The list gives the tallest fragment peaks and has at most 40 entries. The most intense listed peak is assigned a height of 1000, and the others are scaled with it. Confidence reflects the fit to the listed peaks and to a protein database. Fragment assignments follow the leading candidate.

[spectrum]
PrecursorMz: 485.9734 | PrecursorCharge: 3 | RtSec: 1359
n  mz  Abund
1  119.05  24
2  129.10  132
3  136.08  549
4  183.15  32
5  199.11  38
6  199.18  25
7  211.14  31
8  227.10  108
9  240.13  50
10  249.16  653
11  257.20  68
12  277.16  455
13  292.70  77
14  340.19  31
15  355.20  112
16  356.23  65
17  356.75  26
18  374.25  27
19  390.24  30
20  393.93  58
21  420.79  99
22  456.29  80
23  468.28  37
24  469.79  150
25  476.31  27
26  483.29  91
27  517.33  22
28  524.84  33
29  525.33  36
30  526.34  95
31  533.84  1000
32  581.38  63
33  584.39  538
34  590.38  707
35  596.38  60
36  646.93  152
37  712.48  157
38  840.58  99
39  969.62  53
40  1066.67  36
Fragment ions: 374.25 [y3], 584.39 [y5], 292.70 [y5^2+], 712.48 [y6], 356.75 [y6^2+], 840.58 [y7], 420.79 [y7^2+], 969.62 [y8], 1066.67 [y9], 533.84 [y9^2+], 356.23 [y9^3+], 590.38 [y10^2+], 393.93 [y10^3+], 646.93 [y11^2+], 277.16 [b2], 390.24 [b3], 129.10 [y1-18], 476.31 [y8-18^2+], 524.84 [y9-18^2+], 525.33 [y9-17^2+], 581.38 [y10-18^2+], 249.16 [a2], 183.15 [int(LP-28)], 199.11 [int(PE-28)], 211.14 [int(LP)], 227.10 [int(PE)], 257.20 [int(KK)], 340.19 [int(LPE)], 355.20 [int(PEK)], 468.28 [int(LPEK)], 483.29 [int(PEKK)], 136.08 [imm(Y)]
Plausible peptides:
1. YLLPEKKPLARK 0.99
PTMs: none; Calculated mass: 1454.8973 Da; Bonds covered: 8 of 11; Protein: Ankyrin repeat domain-containing protein 55 (ANKRD55, Q3KP44); Precursor neutral mass: 1454.898 Da

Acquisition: Sample species: Homo sapiens. enzyme=trypsin. MS2 fragmentation method: HCD.